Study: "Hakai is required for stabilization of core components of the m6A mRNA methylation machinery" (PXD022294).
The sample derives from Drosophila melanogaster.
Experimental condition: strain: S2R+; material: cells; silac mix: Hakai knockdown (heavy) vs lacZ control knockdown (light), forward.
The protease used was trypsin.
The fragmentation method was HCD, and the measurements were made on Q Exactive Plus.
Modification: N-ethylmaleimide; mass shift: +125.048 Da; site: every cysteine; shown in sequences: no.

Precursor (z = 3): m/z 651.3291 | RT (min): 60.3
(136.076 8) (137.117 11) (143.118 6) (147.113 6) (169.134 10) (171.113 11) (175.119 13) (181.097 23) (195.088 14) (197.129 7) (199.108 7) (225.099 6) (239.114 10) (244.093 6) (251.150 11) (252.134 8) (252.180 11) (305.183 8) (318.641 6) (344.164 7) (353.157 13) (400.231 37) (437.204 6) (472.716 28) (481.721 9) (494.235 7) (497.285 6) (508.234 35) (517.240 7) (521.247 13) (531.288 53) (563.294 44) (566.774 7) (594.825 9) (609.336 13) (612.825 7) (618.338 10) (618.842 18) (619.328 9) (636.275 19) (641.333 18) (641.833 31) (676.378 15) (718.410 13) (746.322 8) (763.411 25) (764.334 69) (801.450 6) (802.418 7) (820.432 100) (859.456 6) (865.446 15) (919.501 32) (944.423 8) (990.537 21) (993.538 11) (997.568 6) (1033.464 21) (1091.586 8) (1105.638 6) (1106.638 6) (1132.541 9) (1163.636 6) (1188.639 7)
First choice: HSQPADQPTAVGSLYPQR
Probability correct: 99%
Next best: none
PTMs: none | Molecular formula: C84H130N26O28 | Matched intensity: 64% | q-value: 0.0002 | Source protein: Dynactin subunit 4 (DCTN4-p62, Q7K130) | Neutral mass: 1950.965 Da | Residues whose order the peaks leave open: H1-S2, P4-A5, P16-Q17
Peak labels:
immonium Y	136.076
int. AV-CO	143.118
int. AV	171.113
y1	175.119
int. PT-H2O	181.097
int. PT	199.108
b2	225.099
int. DQ	244.093
b6++	318.641
b3	353.157
y3	400.231
b9-H2O++	472.716
b9++	481.721
b10-H2O++	508.234
b10++	517.240
b5	521.247
y4	563.294
b11++	566.774
y11++	594.825
b6	636.275
y5	676.378
b7-H2O	746.322
y6	763.411
b7	764.334
y7-H2O	802.418
y7	820.432
y8	919.501
b9-H2O	944.423
y9	990.537
b10	1033.464
y10	1091.586
b11	1132.541
y11	1188.639